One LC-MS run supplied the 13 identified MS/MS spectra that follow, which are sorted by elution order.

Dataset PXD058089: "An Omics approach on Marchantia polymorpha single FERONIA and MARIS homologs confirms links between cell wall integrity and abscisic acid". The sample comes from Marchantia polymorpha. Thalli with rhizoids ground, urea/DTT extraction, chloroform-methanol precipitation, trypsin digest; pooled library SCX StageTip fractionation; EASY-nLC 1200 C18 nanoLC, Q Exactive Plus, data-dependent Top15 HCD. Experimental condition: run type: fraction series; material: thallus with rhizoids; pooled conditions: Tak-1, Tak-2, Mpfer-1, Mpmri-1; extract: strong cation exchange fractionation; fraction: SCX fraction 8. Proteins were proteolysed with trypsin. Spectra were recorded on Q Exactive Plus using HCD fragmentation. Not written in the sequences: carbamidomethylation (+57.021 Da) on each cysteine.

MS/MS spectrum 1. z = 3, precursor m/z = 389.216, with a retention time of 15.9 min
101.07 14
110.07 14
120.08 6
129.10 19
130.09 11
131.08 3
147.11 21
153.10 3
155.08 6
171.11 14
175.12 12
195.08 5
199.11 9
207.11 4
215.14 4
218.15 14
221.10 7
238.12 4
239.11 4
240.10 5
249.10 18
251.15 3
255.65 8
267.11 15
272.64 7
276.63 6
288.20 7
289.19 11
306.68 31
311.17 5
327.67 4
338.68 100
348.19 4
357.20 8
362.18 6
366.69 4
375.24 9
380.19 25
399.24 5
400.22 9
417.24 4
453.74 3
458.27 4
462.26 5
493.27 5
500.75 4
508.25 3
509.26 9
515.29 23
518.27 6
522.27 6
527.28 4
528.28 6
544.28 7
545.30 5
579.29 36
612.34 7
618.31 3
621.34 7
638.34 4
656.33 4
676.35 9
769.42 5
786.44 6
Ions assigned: 147.11 is y1 +K, 218.15 is y2 +A, 289.19 is y3 +A, 417.24 is y4 +Q, 545.30 is y5 +Q, 786.44 is y7 +LQ, 462.26 is y8 2+ +H, 380.19 is b3 +LEH, 493.27 is b4 +L, 621.34 is b5 +Q, 311.17 is b5 2+, 129.10 is y1-H2O, 130.09 is y1-NH3, 399.24 is y4-H2O, 400.22 is y4-NH3, 528.28 is y5-NH3, 656.33 is y6-NH3, 769.42 is y7-NH3, 453.74 is y8-NH3 2+, 518.27 is y9-NH3 2+, 362.18 is b3-H2O, 366.69 is b6-NH3 2+, 215.14 is a2, 508.25 is internal-EHLQ, 101.07 is imm(Q), 110.07 is imm(H)
Candidates: {"LEHLQQQAAK": "99%"}
Chemical formula: C50H84N16O16; Order not fixed by the main ion series: L1-E2

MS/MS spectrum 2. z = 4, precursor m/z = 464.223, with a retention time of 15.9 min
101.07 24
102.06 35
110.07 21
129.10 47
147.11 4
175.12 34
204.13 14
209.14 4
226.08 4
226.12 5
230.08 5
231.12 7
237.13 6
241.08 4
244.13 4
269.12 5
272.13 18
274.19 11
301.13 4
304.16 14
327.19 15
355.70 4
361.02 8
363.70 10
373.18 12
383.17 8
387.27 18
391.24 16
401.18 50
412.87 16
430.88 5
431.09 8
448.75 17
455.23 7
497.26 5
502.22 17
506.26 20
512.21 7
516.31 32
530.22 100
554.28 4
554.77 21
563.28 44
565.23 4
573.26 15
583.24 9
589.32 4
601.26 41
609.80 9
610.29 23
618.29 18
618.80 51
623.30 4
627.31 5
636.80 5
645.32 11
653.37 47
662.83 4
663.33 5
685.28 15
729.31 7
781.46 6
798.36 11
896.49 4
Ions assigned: 175.12 is y1 +R, 274.19 is y2 +V, 387.27 is y3 +L, 516.31 is y4 +E, 653.37 is y5 +H, 327.19 is y5 2+, 781.46 is y6 +K, 391.24 is y6 2+, 896.49 is y7 +D, 448.75 is y7 2+, 506.26 is y8 2+ +D, 563.28 is y9 2+ +N, 627.31 is y10 2+ +Q, 662.83 is y11 2+ +A, 272.13 is b2 +RD, 401.18 is b3 +E, 530.22 is b4 +E, 601.26 is b5 +A, 301.13 is b5 2+, 729.31 is b6 +Q, 497.26 is y8-H2O 2+, 554.28 is y9-H2O 2+, 554.77 is y9-NH3 2+, 618.80 is y10-NH3 2+, 383.17 is b3-H2O, 512.21 is b4-H2O, 583.24 is b5-H2O, 373.18 is a3, 502.22 is a4, 573.26 is a5, 230.08 is internal-ND, 244.13 is internal-DK, 101.07 is imm(Q), 102.06 is imm(E), 110.07 is imm(H), 663.33 is y11 2+ iso1
Candidates: {"RDEEAQNDDKHELVR": "99%"}
Chemical formula: C74H120N26O30; Protein's organism: Marchantia polymorpha; Order not fixed by the main ion series: R1-D2

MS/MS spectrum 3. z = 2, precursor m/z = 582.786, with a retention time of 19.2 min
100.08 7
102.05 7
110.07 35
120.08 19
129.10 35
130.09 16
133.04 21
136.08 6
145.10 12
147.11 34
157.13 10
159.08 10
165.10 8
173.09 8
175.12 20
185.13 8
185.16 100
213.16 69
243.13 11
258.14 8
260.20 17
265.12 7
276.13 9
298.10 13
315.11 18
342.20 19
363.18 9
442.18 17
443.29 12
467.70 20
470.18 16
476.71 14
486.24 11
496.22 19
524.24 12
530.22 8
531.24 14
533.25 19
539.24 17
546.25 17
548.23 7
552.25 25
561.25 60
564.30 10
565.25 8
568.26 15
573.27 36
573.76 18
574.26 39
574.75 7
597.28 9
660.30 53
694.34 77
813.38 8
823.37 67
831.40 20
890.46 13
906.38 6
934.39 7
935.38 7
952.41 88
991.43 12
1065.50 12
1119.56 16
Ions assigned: 175.12 is y1 +R, 486.24 is y4 +SSH, 573.27 is y5 +S, 660.30 is y6 +S, 823.37 is y7 +Y, 952.41 is y8 +E, 476.71 is y8 2+, 1065.50 is y9 +L, 533.25 is y9 2+, 213.16 is b2 +VL, 342.20 is b3 +E, 934.39 is y8-H2O, 935.38 is y8-NH3, 467.70 is y8-H2O 2+, 524.24 is y9-H2O 2+, 185.16 is a2, 243.13 is internal-LE, 102.05 is imm(E), 110.07 is imm(H), 136.08 is imm(Y)
Candidates: {"VLEYSSSSHR": "99%"}
Chemical formula: C49H77N15O18; Protein's organism: Marchantia polymorpha; Order not fixed by the main ion series: S7-H9

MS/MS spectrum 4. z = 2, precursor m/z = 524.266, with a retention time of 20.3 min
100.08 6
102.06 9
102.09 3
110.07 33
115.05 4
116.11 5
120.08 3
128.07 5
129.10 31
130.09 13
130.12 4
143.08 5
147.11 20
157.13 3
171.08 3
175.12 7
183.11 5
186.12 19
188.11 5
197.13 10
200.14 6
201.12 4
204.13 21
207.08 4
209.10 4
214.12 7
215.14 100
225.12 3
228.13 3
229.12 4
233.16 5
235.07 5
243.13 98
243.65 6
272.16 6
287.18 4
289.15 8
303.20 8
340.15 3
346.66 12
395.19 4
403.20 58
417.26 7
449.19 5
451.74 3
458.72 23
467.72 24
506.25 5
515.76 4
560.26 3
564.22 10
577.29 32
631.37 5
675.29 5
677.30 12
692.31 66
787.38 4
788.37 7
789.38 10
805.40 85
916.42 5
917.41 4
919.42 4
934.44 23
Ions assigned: 147.11 is y1 +K, 417.26 is y3 +NR, 577.29 is y4 +C, 289.15 is y4 2+, 692.31 is y5 +D, 346.66 is y5 2+, 805.40 is y6 +I, 403.20 is y6 2+, 934.44 is y7 +E, 467.72 is y7 2+, 243.13 is b2 +LE, 129.10 is y1-H2O, 130.09 is y1-NH3, 560.26 is y4-NH3, 675.29 is y5-NH3, 787.38 is y6-H2O, 788.37 is y6-NH3, 917.41 is y7-NH3, 458.72 is y7-H2O 2+, 225.12 is b2-H2O, 215.14 is a2, 515.76 is prec-NH3 2+, 201.12 is internal-ID-CO, 229.12 is internal-ID, 102.06 is imm(E)
Candidates: {"LEIDCNRK": "99%"}
Chemical formula: C42H74N14O15S; Order not fixed by the main ion series: N6-R7

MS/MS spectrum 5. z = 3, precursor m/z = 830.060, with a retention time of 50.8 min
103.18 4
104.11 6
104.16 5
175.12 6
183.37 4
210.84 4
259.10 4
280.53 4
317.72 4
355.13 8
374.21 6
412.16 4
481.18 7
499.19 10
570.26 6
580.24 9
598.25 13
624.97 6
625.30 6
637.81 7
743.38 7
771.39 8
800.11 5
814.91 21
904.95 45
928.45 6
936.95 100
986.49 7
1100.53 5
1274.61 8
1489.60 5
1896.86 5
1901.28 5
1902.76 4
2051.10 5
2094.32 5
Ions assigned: 175.12 is y1 +R, 374.21 is y3 +AQ, 1274.61 is y11, 637.81 is y11 2+, 771.39 is y14 2+ +GPI, 814.91 is y15 2+ +S, 936.95 is y17 2+ +PM[Oxidation], 986.49 is y18 2+ +V, 259.10 is b4, 904.95 is y17-CH4SO 2+, 928.45 is y17-NH3 2+, 355.13 is b6-H2O, 412.16 is b7-H2O, 499.19 is b8-H2O, 598.25 is b9-H2O
Candidates: {"SGGGGGGSVPM[Oxidation]SGPISSGHQQYLAQR": "90%"}
Chemical formula: C102H162N34O37S; Order not fixed by the main ion series: S1-G4, G5-S8, P10-M11, G13-I15, S16-L23, A24-Q25

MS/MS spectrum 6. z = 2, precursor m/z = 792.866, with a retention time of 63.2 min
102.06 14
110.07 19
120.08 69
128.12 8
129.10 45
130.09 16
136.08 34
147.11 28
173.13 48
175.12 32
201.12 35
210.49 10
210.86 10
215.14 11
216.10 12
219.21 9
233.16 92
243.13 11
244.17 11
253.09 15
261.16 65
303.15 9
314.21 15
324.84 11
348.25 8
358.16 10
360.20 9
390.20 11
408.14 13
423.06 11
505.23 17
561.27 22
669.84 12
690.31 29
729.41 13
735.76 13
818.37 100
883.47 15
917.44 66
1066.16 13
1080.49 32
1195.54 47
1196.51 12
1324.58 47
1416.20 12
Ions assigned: 175.12 is y1 +R, 360.20 is y3 +GQ, 561.27 is y5 +NS, 690.31 is y6 +E, 818.37 is y7 +Q, 917.44 is y8 +V, 1080.49 is y9 +Y, 1195.54 is y10 +D, 1324.58 is y11 +E, 261.16 is b2 +FL, 390.20 is b3 +E, 505.23 is b4 +D, 233.16 is a2, 215.14 is internal-LE-CO, 243.13 is internal-LE, 358.16 is internal-LED, 408.14 is internal-EDY, 102.06 is imm(E), 120.08 is imm(F), 136.08 is imm(Y)
Candidates: {"FLEDYVQENSGQR": "99%"}
Chemical formula: C68H101N19O25; Protein's organism: Marchantia polymorpha; Order not fixed by the main ion series: F1-L2, N9-S10, G11-Q12

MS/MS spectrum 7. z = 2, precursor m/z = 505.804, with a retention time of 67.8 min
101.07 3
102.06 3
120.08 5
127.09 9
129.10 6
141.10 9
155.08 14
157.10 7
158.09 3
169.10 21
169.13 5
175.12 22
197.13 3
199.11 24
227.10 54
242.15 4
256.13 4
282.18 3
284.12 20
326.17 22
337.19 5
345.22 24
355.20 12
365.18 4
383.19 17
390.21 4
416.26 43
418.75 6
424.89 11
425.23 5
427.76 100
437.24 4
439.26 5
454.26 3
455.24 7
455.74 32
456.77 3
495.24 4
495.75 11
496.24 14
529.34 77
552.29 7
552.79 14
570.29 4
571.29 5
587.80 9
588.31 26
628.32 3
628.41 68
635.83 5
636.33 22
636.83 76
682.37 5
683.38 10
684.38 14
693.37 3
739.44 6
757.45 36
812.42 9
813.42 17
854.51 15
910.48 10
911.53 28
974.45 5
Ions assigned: 175.12 is y1 +R, 345.22 is y3 +GL, 416.26 is y4 +A, 529.34 is y5 +I, 628.41 is y6 +V, 757.45 is y7 +E, 854.51 is y8 +P, 427.76 is y8 2+, 911.53 is y9 +G, 157.10 is b2 +VG, 383.19 is b4 +PE, 158.09 is y1-NH3, 739.44 is y7-H2O, 418.75 is y8-H2O 2+, 365.18 is b4-H2O, 129.10 is a2, 355.20 is a4, 127.09 is internal-GP-CO, 155.08 is internal-GP, 199.11 is internal-PE-CO, 227.10 is internal-PE, 242.15 is internal-IAG, 284.12 is internal-GPE, 326.17 is internal-PEV, 439.26 is internal-PEVI, 102.06 is imm(E)
Candidates: {"VGPEVIAGLR": "99%"}
Chemical formula: C45H79N13O13; Order not fixed by the main ion series: G8-L9

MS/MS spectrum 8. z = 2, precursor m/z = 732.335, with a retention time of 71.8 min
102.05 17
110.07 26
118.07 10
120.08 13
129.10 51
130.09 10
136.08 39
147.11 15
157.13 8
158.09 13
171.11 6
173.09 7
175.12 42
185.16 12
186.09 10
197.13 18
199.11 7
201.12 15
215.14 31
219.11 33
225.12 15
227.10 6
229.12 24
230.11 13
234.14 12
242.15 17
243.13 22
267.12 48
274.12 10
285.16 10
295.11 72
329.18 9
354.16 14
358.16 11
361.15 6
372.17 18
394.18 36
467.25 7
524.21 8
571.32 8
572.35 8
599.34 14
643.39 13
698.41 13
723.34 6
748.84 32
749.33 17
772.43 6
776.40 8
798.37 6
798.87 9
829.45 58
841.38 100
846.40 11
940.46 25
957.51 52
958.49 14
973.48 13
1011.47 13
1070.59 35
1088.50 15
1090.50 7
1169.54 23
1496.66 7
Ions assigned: 175.12 is y1 +R, 841.38 is y7, 940.46 is y8 +V, 295.11 is b2 +YM, 524.21 is b5 +SAA, 158.09 is y1-NH3, 267.12 is a2, 230.11 is internal-SAA, 242.15 is internal-AAV, 329.18 is internal-SAAV, 361.15 is internal-MSAA, 120.08 is imm(F), 136.08 is imm(Y)
Candidates: {"YMSAAVPGSFYDR": "90%"}
Chemical formula: C66H94N16O20S; Order not fixed by the main ion series: Y1-M2, S3-A5, P7-D12
Probable second peptide in the scan: YMVIQGEAGQVIR, charge 2, m/z 732.39; its peaks: 394.18 is b3, 572.35 is y5, 643.39 is y6, 772.43 is y7, 829.45 is y8, 957.51 is y9, 1070.59 is y10

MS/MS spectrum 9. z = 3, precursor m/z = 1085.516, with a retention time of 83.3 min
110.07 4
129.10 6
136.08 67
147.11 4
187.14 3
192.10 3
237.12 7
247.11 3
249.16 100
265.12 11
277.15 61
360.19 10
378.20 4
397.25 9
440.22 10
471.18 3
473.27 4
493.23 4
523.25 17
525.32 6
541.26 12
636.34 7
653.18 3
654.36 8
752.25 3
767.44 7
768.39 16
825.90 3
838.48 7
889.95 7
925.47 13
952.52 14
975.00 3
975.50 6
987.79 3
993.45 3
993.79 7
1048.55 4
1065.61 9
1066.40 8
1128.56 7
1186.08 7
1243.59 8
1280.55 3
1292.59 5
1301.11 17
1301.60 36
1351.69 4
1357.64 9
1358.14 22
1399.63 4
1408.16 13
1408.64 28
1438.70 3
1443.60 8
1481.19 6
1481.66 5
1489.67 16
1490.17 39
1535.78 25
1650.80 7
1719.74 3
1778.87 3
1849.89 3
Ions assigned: 147.11 is y1 +K, 397.25 is y3 +HI, 525.32 is y4 +Q, 767.44 is y6 +LE, 838.48 is y7 +A, 952.52 is y8 +N, 1065.61 is y9 +I, 1351.69 is y12 +GND, 1438.70 is y13 +S, 1535.78 is y14 +P, 768.39 is y14 2+, 1650.80 is y15 +D, 825.90 is y15 2+, 1778.87 is y16 +K, 889.95 is y16 2+, 925.47 is y17 2+ +A, 975.00 is y18 2+ +V, 1048.55 is y19 2+ +F, 1128.56 is y20 2+ +C, 1186.08 is y21 2+ +D, 1243.59 is y22 2+ +D, 1357.64 is y24 2+ +ID, 1408.16 is y25 2+ +T, 1489.67 is y26 2+ +Y, 277.15 is b2 +YI, 440.22 is b3 +Y, 541.26 is b4 +T, 654.36 is b5 +I, 1719.74 is b14, 1301.11 is b23 2+, 129.10 is y1-H2O, 1399.63 is y25-NH3 2+, 1481.19 is y26-NH3 2+, 523.25 is b4-H2O, 636.34 is b5-H2O, 1292.59 is b23-NH3 2+, 249.16 is a2, 237.12 is internal-YT-CO, 247.11 is internal-YT-H2O, 265.12 is internal-YT, 360.19 is internal-IYT-H2O, 378.20 is internal-IYT, 471.18 is internal-PSGND, 493.23 is internal-YTID, 110.07 is imm(H), 136.08 is imm(Y), 975.50 is y18 2+ iso1, 1358.14 is y24 2+ iso1, 1490.17 is y26 2+ iso1
Candidates: {"YIYTIDDDCFVAKDPSGNDINALEQHIK": "99%"}
Chemical formula: C143H216N36O49S; Protein's organism: Marchantia polymorpha; Order not fixed by the main ion series: Y1-I2, G17-D19, H26-I27

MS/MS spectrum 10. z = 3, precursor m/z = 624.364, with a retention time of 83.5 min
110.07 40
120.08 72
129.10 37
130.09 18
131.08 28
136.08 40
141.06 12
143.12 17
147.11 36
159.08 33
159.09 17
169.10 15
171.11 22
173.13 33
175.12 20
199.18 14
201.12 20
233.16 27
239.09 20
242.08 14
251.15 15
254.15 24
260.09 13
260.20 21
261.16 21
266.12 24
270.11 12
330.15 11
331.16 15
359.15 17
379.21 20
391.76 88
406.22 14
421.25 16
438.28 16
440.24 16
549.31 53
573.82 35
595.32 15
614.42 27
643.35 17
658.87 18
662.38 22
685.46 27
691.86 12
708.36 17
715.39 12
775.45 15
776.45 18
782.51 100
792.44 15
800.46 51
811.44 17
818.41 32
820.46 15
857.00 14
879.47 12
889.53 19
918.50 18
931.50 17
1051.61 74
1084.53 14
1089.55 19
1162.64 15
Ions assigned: 147.11 is y1 +K, 260.20 is y2 +L, 614.42 is y6, 685.46 is y7 +A, 782.51 is y8 +P, 391.76 is y8 2+, 1051.61 is y11 +PGD, 658.87 is y13 2+ +HQ, 800.46 is y16 2+ +GLL, 857.00 is y17 2+ +I, 159.08 is b2 +AS, 820.46 is b8, 1089.55 is b11 +PGD, 129.10 is y1-H2O, 130.09 is y1-NH3, 1162.64 is y12-NH3, 141.06 is b2-H2O, 254.15 is b3-H2O, 131.08 is a2, 143.12 is internal-IG-CO, 169.10 is internal-PA, 171.11 is internal-IG, 173.13 is internal-SI-CO, 201.12 is internal-SI, 251.15 is internal-LH, 266.12 is internal-HQ, 270.11 is internal-PGD, 379.21 is internal-LHQ, 421.25 is internal-GLLH, 110.07 is imm(H)
Candidates: {"ASIGLLHQPGDPAGLALLK": "99%"}
Chemical formula: C85H143N23O24; Protein's organism: Marchantia polymorpha; Order not fixed by the main ion series: A1-S2, G4-L6, H7-Q8, P9-D11, G14-L17

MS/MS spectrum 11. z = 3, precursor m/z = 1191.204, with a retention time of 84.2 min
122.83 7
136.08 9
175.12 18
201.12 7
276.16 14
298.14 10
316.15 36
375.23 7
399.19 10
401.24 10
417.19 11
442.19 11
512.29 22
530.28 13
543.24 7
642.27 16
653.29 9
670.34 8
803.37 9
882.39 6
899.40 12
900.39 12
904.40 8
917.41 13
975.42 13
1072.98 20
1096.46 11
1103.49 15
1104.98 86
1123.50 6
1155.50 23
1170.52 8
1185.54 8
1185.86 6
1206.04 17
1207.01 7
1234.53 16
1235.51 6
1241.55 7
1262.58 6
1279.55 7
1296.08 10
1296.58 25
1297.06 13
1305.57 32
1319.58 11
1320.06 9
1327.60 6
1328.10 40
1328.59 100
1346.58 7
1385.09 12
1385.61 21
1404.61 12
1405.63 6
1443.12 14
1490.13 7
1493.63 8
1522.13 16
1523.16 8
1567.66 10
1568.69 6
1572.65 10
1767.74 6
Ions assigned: 175.12 is y1 +R, 276.16 is y2 +T, 375.23 is y3 +V, 512.29 is y4 +H, 975.42 is y8, 1103.49 is y9 +Q, 1234.53 is y10 +M, 1305.57 is y11 +A, 653.29 is y11 2+, 1404.61 is y12 +V, 1767.74 is y15 +AEY, 1104.98 is y20 2+, 1155.50 is y21 2+ +T, 1206.04 is y22 2+ +T, 1279.55 is y23 2+ +F, 1328.10 is y24 2+ +P, 1385.09 is y25 2+ +N, 201.12 is b2 +LS, 316.15 is b3 +D, 530.28 is b5 +LT, 803.37 is b8 +GTD, 917.41 is b9 +N, 1262.58 is b12 +PFT, 543.24 is y9-H2O 2+, 1170.52 is y10-CH4SO, 1072.98 is y20-CH4SO 2+, 1096.46 is y20-NH3 2+, 1123.50 is y21-CH4SO 2+, 1319.58 is y24-NH3 2+, 298.14 is b3-H2O, 670.34 is b7-H2O, 899.40 is b9-H2O, 900.39 is b9-NH3, 1346.58 is b13-NH3, 1185.54 is prec-NH3 3+, 417.19 is internal-SDLT, 442.19 is internal-PGSAE, 136.08 is imm(Y), 1328.59 is y24 2+ iso1
Candidates: {"LSDLTGTDNPFTTPGSAEAEYVAMQNSM[Oxidation]DHVTR": "98%"}
Chemical formula: C149H231N41O57S2; Protein's organism: Marchantia polymorpha; Order not fixed by the main ion series: L1-S2, L4-T5, G6-D8, P14-E18, A19-Y21, N26-D29

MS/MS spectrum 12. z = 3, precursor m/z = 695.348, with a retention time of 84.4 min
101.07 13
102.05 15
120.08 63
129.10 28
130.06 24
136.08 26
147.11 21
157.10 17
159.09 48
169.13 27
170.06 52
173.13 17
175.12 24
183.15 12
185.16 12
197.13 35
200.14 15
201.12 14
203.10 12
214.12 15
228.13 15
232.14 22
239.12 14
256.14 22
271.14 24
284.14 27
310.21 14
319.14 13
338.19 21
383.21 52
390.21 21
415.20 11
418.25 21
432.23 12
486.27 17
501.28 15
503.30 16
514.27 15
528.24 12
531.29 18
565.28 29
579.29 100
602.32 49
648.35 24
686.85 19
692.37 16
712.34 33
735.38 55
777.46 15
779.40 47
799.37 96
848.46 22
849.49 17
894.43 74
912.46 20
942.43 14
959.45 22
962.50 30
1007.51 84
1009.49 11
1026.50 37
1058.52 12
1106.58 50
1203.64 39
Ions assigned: 175.12 is y1 +R, 232.14 is y2 +G, 565.28 is y5 +M[Oxidation]SV, 712.34 is y6 +F, 799.37 is y7 +S, 912.46 is y8 +I, 1026.50 is y9 +N, 157.10 is b2 +VG, 271.14 is b3 +N, 531.29 is b5 +FL, 959.45 is b9, 1058.52 is b10 +V, 501.28 is y5-CH4SO, 648.35 is y6-CH4SO, 735.38 is y7-CH4SO, 848.46 is y8-CH4SO, 962.50 is y9-CH4SO, 514.27 is b5-NH3, 942.43 is b9-NH3, 129.10 is a2, 503.30 is a5, 319.14 is internal-GNF, 432.23 is internal-GNFL, 101.07 is imm(Q), 102.05 is imm(E), 120.08 is imm(F)
Candidates: {"VGNFLGEQNVNISFM[Oxidation]SVGR": "99%"}
Chemical formula: C90H142N26O29S; Protein's organism: Marchantia polymorpha; Order not fixed by the main ion series: V1-G2, F4-L5, G6-N9, M15-V17

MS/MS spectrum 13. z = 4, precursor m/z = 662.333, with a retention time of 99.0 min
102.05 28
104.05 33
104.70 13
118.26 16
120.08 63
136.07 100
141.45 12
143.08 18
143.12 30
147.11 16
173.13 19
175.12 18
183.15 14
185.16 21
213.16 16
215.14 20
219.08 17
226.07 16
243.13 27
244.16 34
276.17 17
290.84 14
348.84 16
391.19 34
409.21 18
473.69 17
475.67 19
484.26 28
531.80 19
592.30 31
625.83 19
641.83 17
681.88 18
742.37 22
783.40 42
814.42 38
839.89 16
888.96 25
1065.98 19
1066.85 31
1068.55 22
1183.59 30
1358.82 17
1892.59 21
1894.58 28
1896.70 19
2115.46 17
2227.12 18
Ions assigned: 175.12 is y1 +R, 276.17 is y2 +T, 484.26 is y4 +AH, 783.40 is y7 +DAI, 1183.59 is y11, 592.30 is y11 2+, 641.83 is y12 2+ +V, 742.37 is y14 2+ +NS, 409.21 is b4-H2O, 102.05 is a1, 104.05 is imm(M), 136.07 is imm(Y)
Candidates: {"EPVTLLEYSMNSVTEGIDAIAHTR": "90%"}
Chemical formula: C114H184N30O40S; Protein's organism: Marchantia polymorpha; Order not fixed by the main ion series: E1-M10, N11-S12, T14-I17, D18-I20, A21-H22